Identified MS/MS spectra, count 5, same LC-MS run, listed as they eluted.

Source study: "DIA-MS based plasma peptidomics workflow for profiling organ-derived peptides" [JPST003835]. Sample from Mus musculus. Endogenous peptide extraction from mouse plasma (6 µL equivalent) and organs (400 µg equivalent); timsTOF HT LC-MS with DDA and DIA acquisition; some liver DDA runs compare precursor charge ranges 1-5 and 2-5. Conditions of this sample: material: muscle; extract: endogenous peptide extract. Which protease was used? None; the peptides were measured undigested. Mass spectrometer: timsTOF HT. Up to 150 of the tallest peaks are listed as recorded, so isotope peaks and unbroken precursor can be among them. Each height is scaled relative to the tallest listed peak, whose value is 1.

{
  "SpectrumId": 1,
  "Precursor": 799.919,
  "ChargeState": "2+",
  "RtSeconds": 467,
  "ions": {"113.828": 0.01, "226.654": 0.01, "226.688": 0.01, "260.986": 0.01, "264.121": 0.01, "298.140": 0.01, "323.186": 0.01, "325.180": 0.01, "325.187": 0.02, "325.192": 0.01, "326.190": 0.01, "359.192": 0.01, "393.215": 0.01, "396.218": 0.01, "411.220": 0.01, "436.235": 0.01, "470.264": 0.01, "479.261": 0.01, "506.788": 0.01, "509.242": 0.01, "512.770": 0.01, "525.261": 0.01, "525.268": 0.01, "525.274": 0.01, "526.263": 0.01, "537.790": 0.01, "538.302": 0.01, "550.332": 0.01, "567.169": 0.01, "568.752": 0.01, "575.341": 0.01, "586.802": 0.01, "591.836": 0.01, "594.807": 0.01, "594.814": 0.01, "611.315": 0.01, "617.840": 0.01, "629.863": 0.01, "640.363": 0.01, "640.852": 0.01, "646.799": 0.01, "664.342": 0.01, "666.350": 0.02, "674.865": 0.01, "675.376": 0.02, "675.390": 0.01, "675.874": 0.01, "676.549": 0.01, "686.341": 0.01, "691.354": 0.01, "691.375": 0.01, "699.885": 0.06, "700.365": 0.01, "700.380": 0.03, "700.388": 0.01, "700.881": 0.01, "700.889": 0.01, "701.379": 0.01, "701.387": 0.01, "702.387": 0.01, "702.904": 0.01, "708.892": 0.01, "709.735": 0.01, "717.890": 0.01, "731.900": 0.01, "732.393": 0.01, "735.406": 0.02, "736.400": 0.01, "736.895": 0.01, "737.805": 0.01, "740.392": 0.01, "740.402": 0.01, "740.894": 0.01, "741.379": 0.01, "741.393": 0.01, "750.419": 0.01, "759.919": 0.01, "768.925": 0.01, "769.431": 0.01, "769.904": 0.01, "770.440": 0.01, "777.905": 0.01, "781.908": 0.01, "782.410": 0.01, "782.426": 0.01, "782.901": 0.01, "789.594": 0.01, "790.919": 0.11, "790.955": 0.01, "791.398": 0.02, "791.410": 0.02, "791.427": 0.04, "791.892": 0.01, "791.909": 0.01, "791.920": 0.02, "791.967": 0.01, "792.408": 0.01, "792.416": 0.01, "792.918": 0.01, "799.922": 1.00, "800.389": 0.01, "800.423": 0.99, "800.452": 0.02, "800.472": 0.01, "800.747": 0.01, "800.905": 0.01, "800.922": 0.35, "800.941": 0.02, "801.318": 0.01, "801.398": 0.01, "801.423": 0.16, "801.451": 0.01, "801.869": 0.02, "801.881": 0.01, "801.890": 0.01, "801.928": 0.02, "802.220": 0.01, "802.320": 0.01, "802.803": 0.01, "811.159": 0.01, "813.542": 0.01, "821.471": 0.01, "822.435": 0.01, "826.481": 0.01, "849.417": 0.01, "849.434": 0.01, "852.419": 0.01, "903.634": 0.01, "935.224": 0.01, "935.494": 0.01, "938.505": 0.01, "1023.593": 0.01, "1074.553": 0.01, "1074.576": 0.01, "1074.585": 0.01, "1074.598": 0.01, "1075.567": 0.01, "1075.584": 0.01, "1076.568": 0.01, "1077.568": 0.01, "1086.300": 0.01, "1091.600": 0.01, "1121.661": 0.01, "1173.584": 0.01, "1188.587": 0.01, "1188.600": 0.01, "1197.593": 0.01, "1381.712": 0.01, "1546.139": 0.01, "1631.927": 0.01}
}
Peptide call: EAPLNPKANREKMT - firm
Peak labels: 799.922 -> p(2+), 800.423 -> p(2+) M+1, 790.919 -> p-18(2+), 699.885 -> y12(2+), 735.406 -> y13(2+), 325.187 -> internal PLN, 791.410 -> p-17(2+), 666.350 -> b12-17(2+), 741.393 -> b13(2+) M+2, 849.417 -> y7, 740.894 -> b13(2+) M+1, 700.388 -> y12(2+) M+1, 550.332 -> internal PLNPK, 792.408 -> p-17(2+) M+2, 1188.600 -> y10, 740.392 -> b13(2+), 1074.576 -> y9, 594.814 -> y10(2+), 525.268 -> b5, 537.790 -> y9(2+), 411.220 -> b4, 701.387 -> y12(2+) M+3, 326.190 -> internal PLN M+1, 1091.600 -> b10, 298.140 -> b3, 393.215 -> b4-18, 700.889 -> y12(2+) M+2, 791.909 -> p-17(2+) M+1, 691.375 -> y12-17(2+), 1381.712 -> y12-17, 935.494 -> b9, 750.419 -> b7, 674.865 -> b12(2+), 664.342 -> y5

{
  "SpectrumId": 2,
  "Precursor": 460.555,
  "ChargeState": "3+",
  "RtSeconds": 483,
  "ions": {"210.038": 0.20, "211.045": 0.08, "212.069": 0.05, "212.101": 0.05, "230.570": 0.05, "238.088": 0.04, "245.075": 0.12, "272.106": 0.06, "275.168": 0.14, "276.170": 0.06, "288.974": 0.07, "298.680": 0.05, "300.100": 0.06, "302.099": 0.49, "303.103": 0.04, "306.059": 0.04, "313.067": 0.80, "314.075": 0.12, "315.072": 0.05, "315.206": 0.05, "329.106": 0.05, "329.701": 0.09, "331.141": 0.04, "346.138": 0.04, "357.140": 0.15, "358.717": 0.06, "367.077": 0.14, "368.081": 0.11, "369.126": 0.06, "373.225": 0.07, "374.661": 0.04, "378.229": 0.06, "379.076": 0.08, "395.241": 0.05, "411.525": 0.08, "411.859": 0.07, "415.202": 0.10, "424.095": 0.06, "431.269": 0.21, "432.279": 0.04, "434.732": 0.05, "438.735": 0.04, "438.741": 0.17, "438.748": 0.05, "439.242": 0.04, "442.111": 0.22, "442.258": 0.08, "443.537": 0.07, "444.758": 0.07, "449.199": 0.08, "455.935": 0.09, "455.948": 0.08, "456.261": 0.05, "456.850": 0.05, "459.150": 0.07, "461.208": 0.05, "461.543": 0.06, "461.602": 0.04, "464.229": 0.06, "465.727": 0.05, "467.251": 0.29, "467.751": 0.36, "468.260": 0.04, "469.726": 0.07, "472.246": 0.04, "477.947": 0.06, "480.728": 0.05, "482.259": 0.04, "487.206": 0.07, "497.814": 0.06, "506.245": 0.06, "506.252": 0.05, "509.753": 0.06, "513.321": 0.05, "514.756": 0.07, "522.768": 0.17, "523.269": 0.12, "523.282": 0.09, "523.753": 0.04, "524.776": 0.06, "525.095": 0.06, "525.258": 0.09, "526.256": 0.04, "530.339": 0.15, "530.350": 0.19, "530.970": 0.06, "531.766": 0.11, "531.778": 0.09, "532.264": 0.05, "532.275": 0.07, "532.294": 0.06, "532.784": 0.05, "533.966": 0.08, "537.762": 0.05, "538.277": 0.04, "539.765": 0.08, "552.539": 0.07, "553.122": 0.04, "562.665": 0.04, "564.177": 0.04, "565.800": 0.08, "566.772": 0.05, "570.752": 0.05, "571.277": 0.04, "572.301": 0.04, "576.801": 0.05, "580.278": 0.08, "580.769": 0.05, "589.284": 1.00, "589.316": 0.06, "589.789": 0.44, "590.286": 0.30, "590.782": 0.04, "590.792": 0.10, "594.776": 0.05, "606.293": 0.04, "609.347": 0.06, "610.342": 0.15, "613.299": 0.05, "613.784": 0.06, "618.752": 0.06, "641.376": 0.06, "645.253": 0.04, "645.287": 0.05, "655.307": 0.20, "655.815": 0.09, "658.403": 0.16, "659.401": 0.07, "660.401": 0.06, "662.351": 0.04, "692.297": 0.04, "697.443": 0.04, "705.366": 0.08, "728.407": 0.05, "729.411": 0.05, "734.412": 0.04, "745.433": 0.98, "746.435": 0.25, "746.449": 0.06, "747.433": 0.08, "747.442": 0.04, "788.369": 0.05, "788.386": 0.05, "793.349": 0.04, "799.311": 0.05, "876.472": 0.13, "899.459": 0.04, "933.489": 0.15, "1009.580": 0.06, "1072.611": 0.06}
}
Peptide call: AMDEGMSQVRKQ - firm
Peak labels: 589.284 -> y10(2+), 745.433 -> y6, 302.099 -> internal DEG, 589.789 -> y10(2+) M+1, 590.286 -> y10(2+) M+2, 467.251 -> y8(2+), 746.435 -> y6 M+1, 431.269 -> y3, 522.768 -> y9-18(2+), 438.741 -> y7(2+), 658.403 -> y5, 530.339 -> y4, 933.489 -> y8, 275.168 -> y2, 876.472 -> y7, 523.269 -> y9-18(2+) M+1, 531.766 -> y9(2+), 590.792 -> y10(2+) M+3, 329.701 -> y5(2+), 580.278 -> y10-18(2+), 747.433 -> y6 M+2, 373.225 -> y6(2+), 659.401 -> y5 M+1, 300.100 -> b3-18, 276.170 -> y2 M+1, 641.376 -> y5-17, 660.401 -> y5 M+2, 513.321 -> y4-17, 728.407 -> y6-17, 729.411 -> y6-17 M+1, 580.769 -> y10-17(2+), 532.264 -> y9(2+) M+1, 747.442 -> y6 M+2, 439.242 -> y7(2+) M+1, 590.782 -> y10(2+) M+3, 303.103 -> internal DEG M+1

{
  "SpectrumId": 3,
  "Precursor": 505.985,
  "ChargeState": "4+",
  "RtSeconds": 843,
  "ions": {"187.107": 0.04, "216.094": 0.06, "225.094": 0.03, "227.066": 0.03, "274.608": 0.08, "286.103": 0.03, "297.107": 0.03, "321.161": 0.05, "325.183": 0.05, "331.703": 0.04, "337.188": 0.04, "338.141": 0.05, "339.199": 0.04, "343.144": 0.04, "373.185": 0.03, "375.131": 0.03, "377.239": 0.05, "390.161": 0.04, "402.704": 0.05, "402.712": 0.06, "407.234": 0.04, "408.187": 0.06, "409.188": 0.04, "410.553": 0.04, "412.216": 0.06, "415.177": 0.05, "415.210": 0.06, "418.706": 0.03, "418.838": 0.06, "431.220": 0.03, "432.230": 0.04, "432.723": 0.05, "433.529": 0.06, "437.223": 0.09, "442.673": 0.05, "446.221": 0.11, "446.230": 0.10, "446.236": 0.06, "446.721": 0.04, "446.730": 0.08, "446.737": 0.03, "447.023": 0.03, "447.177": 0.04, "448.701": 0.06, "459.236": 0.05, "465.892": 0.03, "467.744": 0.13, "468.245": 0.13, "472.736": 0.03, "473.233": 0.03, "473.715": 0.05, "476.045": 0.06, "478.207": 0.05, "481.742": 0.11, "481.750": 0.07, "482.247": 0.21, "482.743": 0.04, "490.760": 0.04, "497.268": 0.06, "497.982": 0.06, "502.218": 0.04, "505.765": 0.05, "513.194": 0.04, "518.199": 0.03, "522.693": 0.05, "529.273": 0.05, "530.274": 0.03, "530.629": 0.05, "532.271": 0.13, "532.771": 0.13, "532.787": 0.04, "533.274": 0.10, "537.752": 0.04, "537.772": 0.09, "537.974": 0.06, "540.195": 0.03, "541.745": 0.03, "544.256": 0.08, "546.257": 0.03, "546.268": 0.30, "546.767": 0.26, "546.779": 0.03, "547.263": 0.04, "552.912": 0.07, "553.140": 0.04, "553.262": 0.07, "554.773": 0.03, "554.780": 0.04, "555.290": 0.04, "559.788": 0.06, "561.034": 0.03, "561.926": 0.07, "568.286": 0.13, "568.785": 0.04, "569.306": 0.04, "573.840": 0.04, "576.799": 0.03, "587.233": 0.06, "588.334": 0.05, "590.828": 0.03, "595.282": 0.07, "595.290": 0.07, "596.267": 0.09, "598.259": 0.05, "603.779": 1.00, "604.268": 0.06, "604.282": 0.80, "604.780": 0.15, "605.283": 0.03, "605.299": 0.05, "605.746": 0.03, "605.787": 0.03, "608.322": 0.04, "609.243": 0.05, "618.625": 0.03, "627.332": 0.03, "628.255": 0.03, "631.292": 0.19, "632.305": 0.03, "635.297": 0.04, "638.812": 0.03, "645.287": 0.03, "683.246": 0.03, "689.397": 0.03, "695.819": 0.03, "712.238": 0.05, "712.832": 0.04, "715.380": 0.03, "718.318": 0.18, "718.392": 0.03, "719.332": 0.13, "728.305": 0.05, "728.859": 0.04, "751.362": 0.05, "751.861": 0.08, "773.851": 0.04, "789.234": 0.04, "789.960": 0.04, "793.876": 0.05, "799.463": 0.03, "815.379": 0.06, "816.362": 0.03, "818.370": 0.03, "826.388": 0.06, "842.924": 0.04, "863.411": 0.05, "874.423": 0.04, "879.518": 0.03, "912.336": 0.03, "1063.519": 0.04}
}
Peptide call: RERFSQSAEDPSSSHMGI - good
Peak labels: 603.779 -> b10(2+), 604.282 -> b10(2+) M+1, 546.268 -> b9(2+), 546.767 -> b9(2+) M+1, 631.292 -> y6, 718.318 -> y7, 604.780 -> b10(2+) M+2, 446.221 -> b7(2+), 481.742 -> b8(2+), 437.223 -> b7-18(2+), 544.256 -> y5, 402.712 -> b6(2+), 815.379 -> y8, 408.187 -> y8(2+), 446.721 -> b7(2+) M+1, 874.423 -> b7-17, 537.752 -> b9-17(2+), 773.851 -> b14-18(2+), 473.233 -> b8-17(2+), 695.819 -> b12(2+), 605.283 -> b10(2+) M+3, 472.736 -> b8-18(2+)

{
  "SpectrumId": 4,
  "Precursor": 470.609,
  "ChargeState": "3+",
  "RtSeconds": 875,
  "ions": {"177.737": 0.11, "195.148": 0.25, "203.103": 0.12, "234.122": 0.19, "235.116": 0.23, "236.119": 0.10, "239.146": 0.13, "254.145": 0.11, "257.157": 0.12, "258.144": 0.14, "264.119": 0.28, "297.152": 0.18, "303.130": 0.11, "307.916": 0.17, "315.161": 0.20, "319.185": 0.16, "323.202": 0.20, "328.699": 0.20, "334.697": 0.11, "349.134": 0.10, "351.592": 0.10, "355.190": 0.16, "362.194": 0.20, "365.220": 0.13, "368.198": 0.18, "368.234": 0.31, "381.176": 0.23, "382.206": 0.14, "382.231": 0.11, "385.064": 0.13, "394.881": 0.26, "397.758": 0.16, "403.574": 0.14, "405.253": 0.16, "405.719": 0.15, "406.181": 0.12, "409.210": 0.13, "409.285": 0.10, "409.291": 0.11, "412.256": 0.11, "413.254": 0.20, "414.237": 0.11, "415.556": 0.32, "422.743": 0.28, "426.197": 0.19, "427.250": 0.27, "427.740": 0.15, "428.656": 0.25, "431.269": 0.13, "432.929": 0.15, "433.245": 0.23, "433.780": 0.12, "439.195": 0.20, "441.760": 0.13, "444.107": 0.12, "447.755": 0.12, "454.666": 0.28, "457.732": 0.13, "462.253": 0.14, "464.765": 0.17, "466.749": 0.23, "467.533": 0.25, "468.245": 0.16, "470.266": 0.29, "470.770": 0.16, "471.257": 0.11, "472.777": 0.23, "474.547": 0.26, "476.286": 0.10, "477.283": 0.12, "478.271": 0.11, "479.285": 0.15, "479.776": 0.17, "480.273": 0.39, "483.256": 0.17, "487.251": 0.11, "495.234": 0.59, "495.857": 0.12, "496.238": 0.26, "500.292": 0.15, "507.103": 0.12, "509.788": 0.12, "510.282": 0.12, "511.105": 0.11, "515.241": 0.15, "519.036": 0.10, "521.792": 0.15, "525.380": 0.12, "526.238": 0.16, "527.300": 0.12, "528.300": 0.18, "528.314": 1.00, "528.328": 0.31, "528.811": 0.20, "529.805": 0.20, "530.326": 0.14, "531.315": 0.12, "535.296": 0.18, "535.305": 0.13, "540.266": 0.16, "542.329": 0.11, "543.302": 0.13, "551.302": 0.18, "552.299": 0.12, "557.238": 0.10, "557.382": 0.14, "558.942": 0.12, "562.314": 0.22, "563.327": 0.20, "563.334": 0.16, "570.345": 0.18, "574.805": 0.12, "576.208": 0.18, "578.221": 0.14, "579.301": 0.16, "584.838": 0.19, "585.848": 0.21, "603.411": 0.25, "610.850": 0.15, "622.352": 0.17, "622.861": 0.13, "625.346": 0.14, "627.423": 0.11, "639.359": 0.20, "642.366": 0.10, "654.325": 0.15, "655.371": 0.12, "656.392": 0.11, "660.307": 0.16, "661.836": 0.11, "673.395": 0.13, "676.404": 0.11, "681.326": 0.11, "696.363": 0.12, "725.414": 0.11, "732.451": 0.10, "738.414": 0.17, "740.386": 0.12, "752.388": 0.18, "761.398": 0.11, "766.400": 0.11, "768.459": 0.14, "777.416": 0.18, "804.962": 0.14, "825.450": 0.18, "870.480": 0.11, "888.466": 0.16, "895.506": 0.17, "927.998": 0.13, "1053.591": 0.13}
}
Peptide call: [Acetyl]-AKVAKDLNPGVQK - good
Peak labels: 528.314 -> y5, 433.245 -> b8-17(2+), 413.254 -> y4-18, 323.202 -> b3-18, 584.838 -> y11(2+), 738.414 -> y7-17, 319.185 -> b6-18(2+), 432.929 -> y12(3+), 258.144 -> y2-17, 768.459 -> b7, 535.305 -> y10(2+), 441.760 -> b8(2+), 431.269 -> y4, 655.371 -> b6, 509.788 -> b10-18(2+), 510.282 -> b10-17(2+), 412.256 -> b4, 414.237 -> y4-17, 870.480 -> y8, 642.366 -> y6

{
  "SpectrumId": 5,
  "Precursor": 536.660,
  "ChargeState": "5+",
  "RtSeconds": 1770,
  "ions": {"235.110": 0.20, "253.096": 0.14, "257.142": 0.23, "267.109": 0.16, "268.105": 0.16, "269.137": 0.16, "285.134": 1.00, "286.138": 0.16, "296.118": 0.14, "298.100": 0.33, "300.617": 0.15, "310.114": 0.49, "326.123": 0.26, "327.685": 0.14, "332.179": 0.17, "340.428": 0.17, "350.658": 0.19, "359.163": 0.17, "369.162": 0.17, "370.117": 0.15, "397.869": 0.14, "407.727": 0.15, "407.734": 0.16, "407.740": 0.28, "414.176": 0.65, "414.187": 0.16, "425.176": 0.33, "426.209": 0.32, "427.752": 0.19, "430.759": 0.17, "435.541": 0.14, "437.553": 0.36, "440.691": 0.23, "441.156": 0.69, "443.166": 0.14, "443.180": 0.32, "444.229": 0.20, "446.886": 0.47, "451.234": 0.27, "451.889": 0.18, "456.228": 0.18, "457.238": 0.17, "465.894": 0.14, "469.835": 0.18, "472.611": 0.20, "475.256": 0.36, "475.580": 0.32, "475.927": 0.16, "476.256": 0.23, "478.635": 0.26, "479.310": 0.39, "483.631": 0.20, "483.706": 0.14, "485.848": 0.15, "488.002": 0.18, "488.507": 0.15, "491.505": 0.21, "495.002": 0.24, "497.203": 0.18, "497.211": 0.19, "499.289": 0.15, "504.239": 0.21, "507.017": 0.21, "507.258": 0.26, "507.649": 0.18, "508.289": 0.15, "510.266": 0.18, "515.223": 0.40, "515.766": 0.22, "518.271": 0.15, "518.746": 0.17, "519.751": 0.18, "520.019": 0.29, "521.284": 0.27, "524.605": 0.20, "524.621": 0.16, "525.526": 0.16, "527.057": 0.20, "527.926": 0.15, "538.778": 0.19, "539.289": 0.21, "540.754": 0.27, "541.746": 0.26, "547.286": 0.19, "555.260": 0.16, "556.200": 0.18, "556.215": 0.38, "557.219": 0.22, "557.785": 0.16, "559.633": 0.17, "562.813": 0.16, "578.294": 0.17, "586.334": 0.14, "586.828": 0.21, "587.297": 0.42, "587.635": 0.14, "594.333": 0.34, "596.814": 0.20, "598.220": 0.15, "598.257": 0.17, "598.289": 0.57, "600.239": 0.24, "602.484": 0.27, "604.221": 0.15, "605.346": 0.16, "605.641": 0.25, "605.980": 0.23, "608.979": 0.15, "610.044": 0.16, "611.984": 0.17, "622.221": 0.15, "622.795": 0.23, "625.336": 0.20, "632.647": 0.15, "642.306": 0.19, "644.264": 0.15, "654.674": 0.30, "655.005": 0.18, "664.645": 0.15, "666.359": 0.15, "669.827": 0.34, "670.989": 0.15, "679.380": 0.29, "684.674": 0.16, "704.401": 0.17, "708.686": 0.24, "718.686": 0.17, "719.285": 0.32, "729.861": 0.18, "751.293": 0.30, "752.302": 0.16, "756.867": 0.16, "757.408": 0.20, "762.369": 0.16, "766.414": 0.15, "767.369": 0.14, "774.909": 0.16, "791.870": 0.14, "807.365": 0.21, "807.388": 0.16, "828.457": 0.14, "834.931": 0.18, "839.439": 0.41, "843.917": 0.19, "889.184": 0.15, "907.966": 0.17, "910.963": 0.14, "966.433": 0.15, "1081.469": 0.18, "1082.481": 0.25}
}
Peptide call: FHETETPRPKDFLSKFYMGHDP - good
Peak labels: 285.134 -> b2, 414.176 -> b3, 446.886 -> b11(3+), 515.223 -> b4, 556.215 -> y5, 669.827 -> b11(2+), 425.176 -> y4, 719.285 -> y6, 708.686 -> b17(3+), 257.142 -> a2, 557.219 -> y5 M+1, 497.211 -> b4-18, 1081.469 -> y9, 286.138 -> b2 M+1, 644.264 -> b5